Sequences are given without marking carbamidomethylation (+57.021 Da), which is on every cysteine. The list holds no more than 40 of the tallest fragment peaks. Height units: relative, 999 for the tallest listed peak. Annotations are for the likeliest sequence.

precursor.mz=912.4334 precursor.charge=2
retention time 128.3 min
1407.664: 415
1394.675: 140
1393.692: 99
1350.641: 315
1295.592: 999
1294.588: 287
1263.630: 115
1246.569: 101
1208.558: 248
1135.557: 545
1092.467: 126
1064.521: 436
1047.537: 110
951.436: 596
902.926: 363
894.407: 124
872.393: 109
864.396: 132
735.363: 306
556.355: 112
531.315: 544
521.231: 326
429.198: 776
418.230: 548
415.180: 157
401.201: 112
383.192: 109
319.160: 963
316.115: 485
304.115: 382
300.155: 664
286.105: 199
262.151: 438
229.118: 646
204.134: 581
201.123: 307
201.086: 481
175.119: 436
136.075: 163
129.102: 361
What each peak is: 175.119 y1 | 262.151 y2 | 521.231 y5 | 735.363 y7 | 951.436 y9 | 1064.521 y10 | 1135.557 y11 | 1350.641 y13 | 1407.664 y14 | 304.115 b3 | 286.105 b3-H2O | 401.201 int. ALSE
Rank 1: STDLGSQALSETLSGDSR
Confidence: firm
Modified residues: none
Monoisotopic mass: 1822.8545 Da
Explained intensity: 31%
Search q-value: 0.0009
Observed mass: 1822.852 Da

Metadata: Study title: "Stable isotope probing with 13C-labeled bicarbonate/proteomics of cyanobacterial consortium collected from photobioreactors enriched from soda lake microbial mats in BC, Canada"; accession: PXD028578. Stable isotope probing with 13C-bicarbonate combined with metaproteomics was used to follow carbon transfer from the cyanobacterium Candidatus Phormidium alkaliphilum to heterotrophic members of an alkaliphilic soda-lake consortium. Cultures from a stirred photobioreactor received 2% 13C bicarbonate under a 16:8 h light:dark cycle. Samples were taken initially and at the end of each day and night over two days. The sample: organism: cyanobacterial consortium (Candidatus Phormidium alkaliphilum with heterotrophic bacteria); material: cell pellet; treatment: 13C-bicarbonate (2% 13C); setting: stirred photobioreactor, 16:8 h light:dark. Protease: trypsin. How were the spectra acquired? On Q Exactive, using HCD.